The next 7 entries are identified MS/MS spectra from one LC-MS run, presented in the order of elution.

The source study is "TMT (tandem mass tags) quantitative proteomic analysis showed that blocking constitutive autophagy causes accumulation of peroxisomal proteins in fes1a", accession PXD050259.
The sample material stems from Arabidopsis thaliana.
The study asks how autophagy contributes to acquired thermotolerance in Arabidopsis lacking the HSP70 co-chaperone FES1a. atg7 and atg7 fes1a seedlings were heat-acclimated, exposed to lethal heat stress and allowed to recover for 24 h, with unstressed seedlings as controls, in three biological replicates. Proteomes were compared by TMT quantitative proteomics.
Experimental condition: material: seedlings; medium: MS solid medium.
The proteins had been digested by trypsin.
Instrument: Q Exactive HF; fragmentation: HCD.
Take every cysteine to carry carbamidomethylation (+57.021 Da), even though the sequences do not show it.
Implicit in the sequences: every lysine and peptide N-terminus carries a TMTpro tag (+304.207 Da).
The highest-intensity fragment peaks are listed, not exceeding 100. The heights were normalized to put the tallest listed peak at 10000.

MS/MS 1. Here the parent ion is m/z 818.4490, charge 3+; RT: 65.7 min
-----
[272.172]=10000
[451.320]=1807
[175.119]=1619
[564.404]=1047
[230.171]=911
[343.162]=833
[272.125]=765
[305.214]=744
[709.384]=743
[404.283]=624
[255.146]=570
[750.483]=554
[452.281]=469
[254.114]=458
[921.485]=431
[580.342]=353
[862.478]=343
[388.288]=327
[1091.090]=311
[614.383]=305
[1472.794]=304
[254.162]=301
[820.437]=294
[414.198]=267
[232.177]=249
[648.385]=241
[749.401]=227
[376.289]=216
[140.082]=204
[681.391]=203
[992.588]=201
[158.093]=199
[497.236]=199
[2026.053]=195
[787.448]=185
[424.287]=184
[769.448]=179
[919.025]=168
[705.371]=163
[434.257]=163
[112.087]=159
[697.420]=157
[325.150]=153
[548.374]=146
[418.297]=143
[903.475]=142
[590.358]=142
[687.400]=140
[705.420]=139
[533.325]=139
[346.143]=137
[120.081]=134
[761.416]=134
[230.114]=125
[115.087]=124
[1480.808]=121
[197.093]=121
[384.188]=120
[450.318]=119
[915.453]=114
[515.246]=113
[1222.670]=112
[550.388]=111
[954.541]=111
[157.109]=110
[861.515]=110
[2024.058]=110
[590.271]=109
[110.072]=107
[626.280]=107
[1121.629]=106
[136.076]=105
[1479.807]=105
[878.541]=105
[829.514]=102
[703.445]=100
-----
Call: FQEPGKIEGEIASADPR at M+1 (99%)
Modified residues: only the fixed ones; Chemical formula: C96[13C]14H176N24[15N]4O34; Calculated mass: 2451.3255 Da
Interpreted peaks:
* 272.17 = y2+
* 175.12 = y1+
* 305.21 = cleaved tag
* 709.38 = b3+
* 255.15 = y2-NH3+
* 452.28 = b1+
* 580.34 = b2+
* 862.48 = b10++
* 1091.09 = b15++
* 254.16 = y2-H2O+
* 648.39 = b6++
* 681.39 = a3+
* 158.09 = y1-NH3+
* 424.29 = a1+
* 769.45 = b8++
* 919.03 = b11++
* 112.09 = imm. R-NH3
* 120.08 = imm. F
* 230.11 = internal ASA
* 915.45 = y9+
* 954.54 = b12++
* 157.11 = y1-H2O+
* 829.51 = internal PGKIE

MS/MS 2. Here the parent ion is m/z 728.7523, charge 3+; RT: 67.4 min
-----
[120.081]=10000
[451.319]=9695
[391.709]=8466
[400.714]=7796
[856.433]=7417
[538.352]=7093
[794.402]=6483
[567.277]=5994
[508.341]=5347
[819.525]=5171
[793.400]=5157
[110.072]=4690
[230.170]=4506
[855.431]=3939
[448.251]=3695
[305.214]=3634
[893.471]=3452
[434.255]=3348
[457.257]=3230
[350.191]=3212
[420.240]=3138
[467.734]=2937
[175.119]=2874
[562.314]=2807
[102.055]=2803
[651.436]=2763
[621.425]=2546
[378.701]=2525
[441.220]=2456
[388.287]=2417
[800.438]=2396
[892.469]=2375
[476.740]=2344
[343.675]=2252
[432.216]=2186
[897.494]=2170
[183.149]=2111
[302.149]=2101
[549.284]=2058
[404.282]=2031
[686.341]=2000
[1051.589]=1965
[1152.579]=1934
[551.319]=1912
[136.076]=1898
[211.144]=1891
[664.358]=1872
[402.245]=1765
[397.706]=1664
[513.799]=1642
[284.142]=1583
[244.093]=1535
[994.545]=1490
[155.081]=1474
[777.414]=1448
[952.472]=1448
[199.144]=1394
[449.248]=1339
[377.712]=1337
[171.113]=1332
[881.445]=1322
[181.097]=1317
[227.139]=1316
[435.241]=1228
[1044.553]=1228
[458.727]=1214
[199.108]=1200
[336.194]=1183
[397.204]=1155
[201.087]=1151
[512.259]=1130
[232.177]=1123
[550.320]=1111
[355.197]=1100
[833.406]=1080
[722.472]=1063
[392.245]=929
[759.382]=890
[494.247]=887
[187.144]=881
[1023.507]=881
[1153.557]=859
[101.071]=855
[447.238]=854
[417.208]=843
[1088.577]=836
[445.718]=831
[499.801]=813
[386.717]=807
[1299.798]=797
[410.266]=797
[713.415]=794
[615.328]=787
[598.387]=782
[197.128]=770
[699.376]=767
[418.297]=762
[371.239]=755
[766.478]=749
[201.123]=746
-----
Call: VM[Oxidation]GTGDAAEVIPTIGK at M+1 (90%)
Modified residues: oxidation on M2; Chemical formula: C83[13C]14H165N19[15N]4O30S; Calculated mass: 2182.2165 Da
Interpreted peaks:
* 451.32 = y1+
* 508.34 = y2+
* 819.53 = y5+
* 305.21 = cleaved tag
* 102.06 = imm. E
* 621.43 = y3+
* 404.28 = b1+
* 551.32 = b2+
* 952.47 = b7+
* 722.47 = y4+
* 1023.51 = b8+
* 410.27 = y5++

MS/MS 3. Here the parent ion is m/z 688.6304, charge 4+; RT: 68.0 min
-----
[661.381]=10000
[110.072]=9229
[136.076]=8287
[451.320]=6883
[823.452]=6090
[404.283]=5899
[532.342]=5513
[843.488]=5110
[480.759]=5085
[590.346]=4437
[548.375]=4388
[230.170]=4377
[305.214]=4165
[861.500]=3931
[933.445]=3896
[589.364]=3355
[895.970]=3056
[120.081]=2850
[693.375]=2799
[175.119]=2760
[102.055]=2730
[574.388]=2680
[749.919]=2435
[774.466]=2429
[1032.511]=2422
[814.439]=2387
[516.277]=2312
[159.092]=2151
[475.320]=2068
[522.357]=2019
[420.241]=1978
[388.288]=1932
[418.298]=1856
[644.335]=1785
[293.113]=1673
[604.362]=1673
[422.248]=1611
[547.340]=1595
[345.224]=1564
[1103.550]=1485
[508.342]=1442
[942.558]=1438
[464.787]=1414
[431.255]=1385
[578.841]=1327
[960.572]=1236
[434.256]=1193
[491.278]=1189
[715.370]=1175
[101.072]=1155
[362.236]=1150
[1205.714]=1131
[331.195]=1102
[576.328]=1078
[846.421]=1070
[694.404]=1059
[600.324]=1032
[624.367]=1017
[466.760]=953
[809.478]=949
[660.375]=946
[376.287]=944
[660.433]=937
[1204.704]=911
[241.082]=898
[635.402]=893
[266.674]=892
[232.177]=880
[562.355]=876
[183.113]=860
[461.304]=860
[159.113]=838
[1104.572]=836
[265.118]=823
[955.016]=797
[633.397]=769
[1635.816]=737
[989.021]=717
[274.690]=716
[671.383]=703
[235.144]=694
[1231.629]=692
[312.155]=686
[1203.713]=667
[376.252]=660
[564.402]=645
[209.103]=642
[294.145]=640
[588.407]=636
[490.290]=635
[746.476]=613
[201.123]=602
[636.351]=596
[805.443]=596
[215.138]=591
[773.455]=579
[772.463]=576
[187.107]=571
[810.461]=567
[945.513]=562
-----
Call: VQELSVYEINDLDRHSPK at M+1 (99%)
Modified residues: only the fixed ones; Chemical formula: C109[13C]14H198N28[15N]4O38; Calculated mass: 2749.4896 Da
Interpreted peaks:
* 661.38 = b3+
* 110.07 = imm. H
* 136.08 = imm. Y
* 451.32 = y1+
* 404.28 = b1+
* 532.34 = b2+
* 843.49 = b5-H2O+
* 548.38 = y2+
* 305.21 = cleaved tag
* 861.50 = b5+
* 895.97 = y12++
* 693.38 = y9++
* 102.06 = imm. E
* 749.92 = y10++
* 774.47 = b4+
* 814.44 = y11++
* 293.11 = internal YE
* 942.56 = b6-H2O+
* 464.79 = y5++
* 578.84 = y7++
* 960.57 = b6+
* 101.07 = imm. Q
* 376.29 = a1+
* 635.40 = y3+
* 183.11 = internal LS-H2O
* 159.11 = internal SV-CO
* 265.12 = internal YE-CO
* 989.02 = y14++
* 274.69 = y2++
* 746.48 = a4+
* 201.12 = internal LS
* 636.35 = y8++
* 772.46 = y4+
* 187.11 = internal SV
* 945.51 = y13++

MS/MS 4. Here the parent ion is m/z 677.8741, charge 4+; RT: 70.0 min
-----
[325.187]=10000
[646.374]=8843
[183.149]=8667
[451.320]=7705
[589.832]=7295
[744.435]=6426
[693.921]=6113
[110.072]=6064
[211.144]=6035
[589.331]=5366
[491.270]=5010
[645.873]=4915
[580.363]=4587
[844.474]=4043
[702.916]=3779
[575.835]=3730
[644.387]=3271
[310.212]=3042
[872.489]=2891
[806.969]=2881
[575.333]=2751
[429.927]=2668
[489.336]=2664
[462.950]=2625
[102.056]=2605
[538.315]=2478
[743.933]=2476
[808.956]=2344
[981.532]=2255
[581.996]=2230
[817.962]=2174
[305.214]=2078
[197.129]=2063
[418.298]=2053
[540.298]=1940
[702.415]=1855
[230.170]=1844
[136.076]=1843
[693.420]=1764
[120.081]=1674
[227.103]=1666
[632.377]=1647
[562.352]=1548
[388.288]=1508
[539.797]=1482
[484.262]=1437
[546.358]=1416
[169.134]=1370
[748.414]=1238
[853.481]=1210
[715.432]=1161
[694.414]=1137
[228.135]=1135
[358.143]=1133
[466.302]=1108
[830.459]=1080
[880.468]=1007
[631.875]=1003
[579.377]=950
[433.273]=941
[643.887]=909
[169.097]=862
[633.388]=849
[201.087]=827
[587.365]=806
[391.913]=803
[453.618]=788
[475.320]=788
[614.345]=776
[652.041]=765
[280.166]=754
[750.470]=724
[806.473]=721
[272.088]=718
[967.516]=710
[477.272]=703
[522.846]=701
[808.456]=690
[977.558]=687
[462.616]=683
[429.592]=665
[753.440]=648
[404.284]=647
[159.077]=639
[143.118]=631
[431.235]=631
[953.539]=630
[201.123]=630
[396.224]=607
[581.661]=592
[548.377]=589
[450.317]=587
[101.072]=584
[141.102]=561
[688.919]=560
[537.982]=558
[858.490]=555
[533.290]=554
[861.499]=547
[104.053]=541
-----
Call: AGISN[Deamidated]LTGVQGAVNIQGEDQK (90%)
Modified residues: deamidation on N5; Chemical formula: C103[13C]14H196N28[15N]4O40; Calculated mass: 2707.4638 Da
Interpreted peaks:
* 451.32 = y1+
* 844.47 = b6-NH3+
* 102.06 = imm. E
* 305.21 = cleaved tag
* 562.35 = y2-NH3+
* 546.36 = b3+
* 748.41 = b5+
* 880.47 = y5+
* 579.38 = y2+
* 433.27 = b2+
* 633.39 = b4+
* 101.07 = imm. Q
* 861.50 = b6+

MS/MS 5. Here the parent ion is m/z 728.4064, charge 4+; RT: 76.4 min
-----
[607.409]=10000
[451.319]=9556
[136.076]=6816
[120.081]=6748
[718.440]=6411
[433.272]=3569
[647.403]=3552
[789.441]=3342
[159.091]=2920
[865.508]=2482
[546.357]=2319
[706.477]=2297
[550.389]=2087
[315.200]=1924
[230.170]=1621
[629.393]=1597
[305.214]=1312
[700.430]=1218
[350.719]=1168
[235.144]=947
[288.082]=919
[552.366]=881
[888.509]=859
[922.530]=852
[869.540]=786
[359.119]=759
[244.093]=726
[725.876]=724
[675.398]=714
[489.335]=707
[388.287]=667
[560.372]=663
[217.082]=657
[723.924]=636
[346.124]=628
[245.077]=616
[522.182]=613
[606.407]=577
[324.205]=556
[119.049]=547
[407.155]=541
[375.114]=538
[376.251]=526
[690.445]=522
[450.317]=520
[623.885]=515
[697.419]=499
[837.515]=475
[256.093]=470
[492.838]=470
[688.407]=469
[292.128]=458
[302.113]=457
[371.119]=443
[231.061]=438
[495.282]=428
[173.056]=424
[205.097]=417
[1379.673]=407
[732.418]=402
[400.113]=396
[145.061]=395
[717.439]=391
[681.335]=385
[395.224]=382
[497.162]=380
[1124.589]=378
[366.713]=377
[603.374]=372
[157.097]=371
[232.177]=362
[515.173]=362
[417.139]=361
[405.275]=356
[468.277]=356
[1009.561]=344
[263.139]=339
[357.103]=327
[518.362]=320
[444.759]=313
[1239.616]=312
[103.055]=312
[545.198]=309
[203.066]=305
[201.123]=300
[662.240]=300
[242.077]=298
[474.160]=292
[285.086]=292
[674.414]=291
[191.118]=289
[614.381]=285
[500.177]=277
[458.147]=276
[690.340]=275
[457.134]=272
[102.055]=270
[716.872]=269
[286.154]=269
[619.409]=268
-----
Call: ALADGGVTDEVMAEFDKTK at M+1 (90%)
Modified residues: only the fixed ones; Chemical formula: C109[13C]21H212N24[15N]6O41S; Calculated mass: 2908.5674 Da
Interpreted peaks:
* 451.32 = y1+
* 120.08 = imm. F
* 647.40 = a4+
* 789.44 = b6+
* 305.21 = cleaved tag
* 552.37 = y2+
* 888.51 = b7+
* 244.09 = internal ADG
* 675.40 = b4+
* 489.34 = b2+
* 560.37 = b3+
* 723.92 = y7++
* 346.12 = internal TDE
* 376.25 = b1+
* 623.89 = y5++
* 492.84 = y3++
* 688.41 = y6++
* 732.42 = b5+
* 102.06 = imm. E

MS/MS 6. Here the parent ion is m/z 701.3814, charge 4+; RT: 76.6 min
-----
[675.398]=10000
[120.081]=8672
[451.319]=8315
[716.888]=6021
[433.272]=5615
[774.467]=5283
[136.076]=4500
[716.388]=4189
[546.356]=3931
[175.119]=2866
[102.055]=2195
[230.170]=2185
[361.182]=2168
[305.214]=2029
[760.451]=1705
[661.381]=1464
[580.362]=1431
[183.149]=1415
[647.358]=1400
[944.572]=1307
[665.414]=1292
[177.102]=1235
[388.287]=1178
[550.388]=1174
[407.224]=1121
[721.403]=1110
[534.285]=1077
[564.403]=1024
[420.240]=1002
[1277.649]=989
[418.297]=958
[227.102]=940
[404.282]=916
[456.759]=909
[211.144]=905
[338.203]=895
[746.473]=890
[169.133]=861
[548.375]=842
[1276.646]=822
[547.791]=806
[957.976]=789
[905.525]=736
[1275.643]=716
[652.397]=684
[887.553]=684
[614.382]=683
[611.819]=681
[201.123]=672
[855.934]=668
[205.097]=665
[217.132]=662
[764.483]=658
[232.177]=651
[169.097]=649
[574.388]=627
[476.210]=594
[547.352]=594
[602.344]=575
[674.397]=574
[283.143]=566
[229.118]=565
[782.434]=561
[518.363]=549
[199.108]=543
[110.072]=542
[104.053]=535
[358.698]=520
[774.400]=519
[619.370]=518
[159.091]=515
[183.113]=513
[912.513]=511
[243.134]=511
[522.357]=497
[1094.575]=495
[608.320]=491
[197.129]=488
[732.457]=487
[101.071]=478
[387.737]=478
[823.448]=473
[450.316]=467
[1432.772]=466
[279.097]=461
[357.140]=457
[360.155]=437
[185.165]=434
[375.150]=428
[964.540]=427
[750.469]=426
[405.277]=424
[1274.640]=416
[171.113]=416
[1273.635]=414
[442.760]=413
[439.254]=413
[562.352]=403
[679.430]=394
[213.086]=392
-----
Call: QIEVLGFYDPLQGKEDADR at M+1 (99%)
Modified residues: only the fixed ones; Chemical formula: C113[13C]14H199N27[15N]4O39; Calculated mass: 2800.4893 Da
Interpreted peaks:
* 675.40 = b3+
* 120.08 = imm. F
* 716.89 = y10++
* 433.27 = b1+
* 774.47 = b4+
* 136.08 = imm. Y
* 546.36 = b2+
* 175.12 = y1+
* 102.06 = imm. E
* 361.18 = y3+
* 305.21 = cleaved tag
* 183.15 = internal PL-CO
* 944.57 = b6+
* 177.10 = internal GF-CO
* 211.14 = internal PL
* 746.47 = a4+
* 547.79 = y7++
* 957.98 = y14++
* 887.55 = b5+
* 611.82 = y8++
* 201.12 = internal EV-CO
* 855.93 = y12++
* 205.10 = internal GF
* 476.21 = y4+
* 229.12 = internal EV
* 518.36 = a2+
* 774.40 = y11++
* 619.37 = internal GKE
* 243.13 = internal IE
* 1094.58 = y7+
* 101.07 = imm. Q
* 1432.77 = y10+
* 279.10 = internal YD
* 405.28 = a1+
* 171.11 = internal LG
* 562.35 = internal KE
* 213.09 = internal DP

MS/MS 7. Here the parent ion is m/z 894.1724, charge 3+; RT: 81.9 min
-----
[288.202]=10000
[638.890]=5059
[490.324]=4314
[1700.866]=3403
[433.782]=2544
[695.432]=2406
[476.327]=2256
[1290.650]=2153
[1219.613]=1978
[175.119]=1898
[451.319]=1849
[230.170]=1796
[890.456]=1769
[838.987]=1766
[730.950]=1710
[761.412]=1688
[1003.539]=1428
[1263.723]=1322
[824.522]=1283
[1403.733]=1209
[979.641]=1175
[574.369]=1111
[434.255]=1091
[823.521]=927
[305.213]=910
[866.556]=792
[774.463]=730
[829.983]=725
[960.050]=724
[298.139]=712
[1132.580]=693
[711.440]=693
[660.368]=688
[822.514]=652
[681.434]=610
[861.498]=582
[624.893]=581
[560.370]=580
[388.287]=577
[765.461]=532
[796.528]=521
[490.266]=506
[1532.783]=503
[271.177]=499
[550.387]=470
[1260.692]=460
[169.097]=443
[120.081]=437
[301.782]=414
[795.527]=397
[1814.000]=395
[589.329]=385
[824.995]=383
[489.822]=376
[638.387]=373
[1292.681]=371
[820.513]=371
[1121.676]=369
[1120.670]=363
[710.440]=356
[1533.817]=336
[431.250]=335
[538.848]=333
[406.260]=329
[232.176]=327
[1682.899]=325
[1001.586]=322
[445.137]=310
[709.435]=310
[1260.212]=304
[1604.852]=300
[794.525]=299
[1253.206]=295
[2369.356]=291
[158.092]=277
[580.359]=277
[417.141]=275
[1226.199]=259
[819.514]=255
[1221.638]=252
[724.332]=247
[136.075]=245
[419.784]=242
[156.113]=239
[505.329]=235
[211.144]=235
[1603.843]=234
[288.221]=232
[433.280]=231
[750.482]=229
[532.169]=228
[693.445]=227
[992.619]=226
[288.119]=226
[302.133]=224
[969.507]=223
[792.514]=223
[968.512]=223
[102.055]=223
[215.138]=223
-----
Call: EKIPAEIASEIETAVSDLR at M+1 (99%)
Modified residues: only the fixed ones; Chemical formula: C105[13C]14H201N25[15N]4O39; Calculated mass: 2678.4988 Da
Interpreted peaks:
* 288.20 = y2+
* 638.89 = b6++
* 490.32 = b3++
* 1700.87 = y16+
* 433.78 = b2++
* 695.43 = b7++
* 1290.65 = y12+
* 1219.61 = y11+
* 175.12 = y1+
* 890.46 = y8+
* 838.99 = b10++
* 730.95 = b8++
* 761.41 = y7+
* 1003.54 = y9+
* 1403.73 = y13+
* 979.64 = b3+
* 574.37 = b5++
* 434.26 = b1+
* 305.21 = cleaved tag
* 866.56 = b2+
* 774.46 = b9++
* 829.98 = b10-H2O++
* 960.05 = b12++
* 298.14 = internal PAE
* 1132.58 = y10+
* 660.37 = y6+
* 765.46 = b9-H2O++
* 490.27 = y4+
* 1532.78 = y14+
* 271.18 = y2-NH3+
* 169.10 = internal PA
* 589.33 = y5+
* 538.85 = b4++
* 406.26 = a1+
* 1253.21 = b18++
* 158.09 = y1-NH3+
* 211.14 = internal IP
* 288.12 = internal ASE
* 302.13 = internal ETA
* 102.06 = imm. E